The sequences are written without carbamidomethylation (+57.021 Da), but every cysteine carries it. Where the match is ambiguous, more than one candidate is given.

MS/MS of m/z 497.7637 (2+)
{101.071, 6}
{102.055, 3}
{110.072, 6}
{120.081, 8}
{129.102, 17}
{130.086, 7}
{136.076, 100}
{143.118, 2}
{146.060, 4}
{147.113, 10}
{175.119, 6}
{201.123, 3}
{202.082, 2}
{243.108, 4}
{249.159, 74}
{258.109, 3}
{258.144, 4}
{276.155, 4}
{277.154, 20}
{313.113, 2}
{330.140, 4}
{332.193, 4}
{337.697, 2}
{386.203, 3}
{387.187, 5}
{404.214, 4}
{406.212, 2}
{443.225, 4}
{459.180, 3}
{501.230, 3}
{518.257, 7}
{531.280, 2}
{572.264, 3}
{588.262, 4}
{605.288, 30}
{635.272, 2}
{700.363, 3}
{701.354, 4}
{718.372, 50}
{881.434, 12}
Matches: {"LYLSNQEK": 0.99}
Intensity explained: 89%
Bonds covered: 7 of 7
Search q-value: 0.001
Residues whose order the peaks leave open: none
What each peak is: 101.071 immonium Q | 102.055 immonium E | 129.102 y1-H2O | 130.086 y1-NH3 | 136.076 immonium Y | 147.113 y1 | 201.123 internal LS | 202.082 internal SN | 243.108 internal NQ | 249.159 a2 | 258.109 internal QE | 258.144 y2-H2O | 276.155 y2 | 277.154 b2 | 330.140 internal SNQ | 386.203 y3-H2O | 387.187 y3-NH3 | 404.214 y3 | 443.225 internal LSNQ | 459.180 internal SNQE | 501.230 y4-NH3 | 518.257 y4 | 588.262 y5-NH3 | 605.288 y5 | 700.363 y6-H2O | 718.372 y6 | 881.434 y7

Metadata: Sampled organism(s): Nicotiana benthamiana. The sample: material: leaf GFP affinity capture eluate; extract: GFP-Trap pull-down, in-gel trypsin digest. Proteins were digested with trypsin. Spectra were acquired on Q Exactive.